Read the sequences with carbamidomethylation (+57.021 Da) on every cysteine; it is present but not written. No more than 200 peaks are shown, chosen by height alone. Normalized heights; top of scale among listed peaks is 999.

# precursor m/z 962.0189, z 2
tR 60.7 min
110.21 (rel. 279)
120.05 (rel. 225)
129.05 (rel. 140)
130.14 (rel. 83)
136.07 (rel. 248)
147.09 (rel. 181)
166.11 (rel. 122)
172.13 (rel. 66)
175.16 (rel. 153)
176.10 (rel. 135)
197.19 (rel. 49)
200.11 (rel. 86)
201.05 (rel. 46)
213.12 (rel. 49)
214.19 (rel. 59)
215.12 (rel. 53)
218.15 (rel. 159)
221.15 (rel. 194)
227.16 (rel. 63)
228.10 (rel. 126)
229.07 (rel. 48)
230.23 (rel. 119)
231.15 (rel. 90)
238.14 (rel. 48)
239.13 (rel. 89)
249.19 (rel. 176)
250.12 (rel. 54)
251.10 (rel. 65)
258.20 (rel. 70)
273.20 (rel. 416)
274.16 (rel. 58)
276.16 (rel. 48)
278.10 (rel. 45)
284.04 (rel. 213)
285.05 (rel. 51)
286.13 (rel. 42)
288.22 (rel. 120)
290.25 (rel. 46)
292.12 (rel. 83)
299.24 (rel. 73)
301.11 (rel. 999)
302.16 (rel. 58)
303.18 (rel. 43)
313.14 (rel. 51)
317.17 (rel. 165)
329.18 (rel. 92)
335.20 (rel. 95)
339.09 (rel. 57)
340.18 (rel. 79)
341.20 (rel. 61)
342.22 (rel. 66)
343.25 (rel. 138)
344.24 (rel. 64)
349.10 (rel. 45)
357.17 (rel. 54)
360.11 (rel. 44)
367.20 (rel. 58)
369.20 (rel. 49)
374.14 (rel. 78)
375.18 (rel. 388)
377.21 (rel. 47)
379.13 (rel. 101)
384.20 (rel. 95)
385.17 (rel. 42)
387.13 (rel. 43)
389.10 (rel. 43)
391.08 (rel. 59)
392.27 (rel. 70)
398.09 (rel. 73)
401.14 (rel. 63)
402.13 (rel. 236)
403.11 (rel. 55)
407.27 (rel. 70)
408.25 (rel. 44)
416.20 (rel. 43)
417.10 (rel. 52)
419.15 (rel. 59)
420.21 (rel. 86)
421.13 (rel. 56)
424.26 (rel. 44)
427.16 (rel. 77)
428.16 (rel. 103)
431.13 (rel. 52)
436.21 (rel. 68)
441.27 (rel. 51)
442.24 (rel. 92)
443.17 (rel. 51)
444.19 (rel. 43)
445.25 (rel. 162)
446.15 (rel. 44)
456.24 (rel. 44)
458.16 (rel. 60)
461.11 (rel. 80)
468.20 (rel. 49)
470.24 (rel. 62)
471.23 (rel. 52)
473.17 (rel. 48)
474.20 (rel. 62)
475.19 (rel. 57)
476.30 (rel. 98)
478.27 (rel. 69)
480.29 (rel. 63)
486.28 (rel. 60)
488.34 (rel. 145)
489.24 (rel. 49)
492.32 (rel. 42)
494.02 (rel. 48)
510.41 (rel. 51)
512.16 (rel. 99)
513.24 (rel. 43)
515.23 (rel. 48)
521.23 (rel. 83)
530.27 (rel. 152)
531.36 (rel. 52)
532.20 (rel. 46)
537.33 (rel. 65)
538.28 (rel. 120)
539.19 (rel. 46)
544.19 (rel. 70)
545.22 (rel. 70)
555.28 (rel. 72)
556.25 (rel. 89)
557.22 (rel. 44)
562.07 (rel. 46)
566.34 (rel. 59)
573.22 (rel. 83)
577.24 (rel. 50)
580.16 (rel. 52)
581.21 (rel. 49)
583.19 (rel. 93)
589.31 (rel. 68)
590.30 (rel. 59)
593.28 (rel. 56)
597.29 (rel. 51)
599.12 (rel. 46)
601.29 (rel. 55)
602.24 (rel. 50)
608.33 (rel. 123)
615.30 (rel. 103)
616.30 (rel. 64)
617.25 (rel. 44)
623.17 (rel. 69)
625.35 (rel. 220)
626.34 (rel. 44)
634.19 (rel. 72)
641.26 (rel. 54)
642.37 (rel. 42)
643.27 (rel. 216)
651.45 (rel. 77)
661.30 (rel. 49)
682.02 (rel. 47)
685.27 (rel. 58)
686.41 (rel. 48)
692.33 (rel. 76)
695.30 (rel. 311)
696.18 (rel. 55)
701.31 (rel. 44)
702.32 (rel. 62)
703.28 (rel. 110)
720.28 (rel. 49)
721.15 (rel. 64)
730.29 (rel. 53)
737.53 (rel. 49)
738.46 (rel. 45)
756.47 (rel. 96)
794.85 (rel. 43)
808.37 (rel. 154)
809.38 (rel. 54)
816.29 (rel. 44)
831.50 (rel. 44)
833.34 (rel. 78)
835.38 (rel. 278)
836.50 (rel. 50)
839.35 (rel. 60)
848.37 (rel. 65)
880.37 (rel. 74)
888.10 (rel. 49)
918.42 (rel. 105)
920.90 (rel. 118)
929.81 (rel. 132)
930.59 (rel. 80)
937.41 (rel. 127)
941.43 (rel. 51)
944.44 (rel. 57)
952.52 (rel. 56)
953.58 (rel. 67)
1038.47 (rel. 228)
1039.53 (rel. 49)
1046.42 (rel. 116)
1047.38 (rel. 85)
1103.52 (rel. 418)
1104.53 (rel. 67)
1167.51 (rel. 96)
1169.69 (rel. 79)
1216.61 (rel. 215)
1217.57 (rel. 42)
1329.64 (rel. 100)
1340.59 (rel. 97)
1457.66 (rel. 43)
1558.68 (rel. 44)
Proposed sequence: YHTQLLGQM[Oxidation]PLHISLR - 99%
Molecular formula: C86H139N25O23S
Monoisotopic mass: 1922.0196 Da
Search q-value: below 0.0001
Residues the ladder does not order: Y1-H2, G7-Q8, P10-L11
Peak annotations: 175.16 y1, 273.20 a2, 288.22 y2, 301.11 b2, 357.17 y3-H2O, 374.14 a3, 375.18 y3, 384.20 b3-H2O, 402.13 b3, 403.11 b3 isotope, 470.24 y4-H2O, 488.34 y4, 489.24 y4 isotope, 512.16 b4-H2O, 530.27 b4, 531.36 b4 isotope, 608.33 y5-NH3, 615.30 a5, 625.35 y5, 643.27 b5, 756.47 b6, 835.38 y7, 836.50 y7 isotope, 941.43 b8, 1167.51 y10 or b10-H2O

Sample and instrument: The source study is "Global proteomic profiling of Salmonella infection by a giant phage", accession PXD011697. Sample source (organism): Salmonella phage SPN3US. Sample details: material: cells; medium: M9CA medium with glucose. Proteolysis: trypsin. Measured on Orbitrap Fusion Lumos. Fragment masses are of low resolution, good to about 0.5 m/z.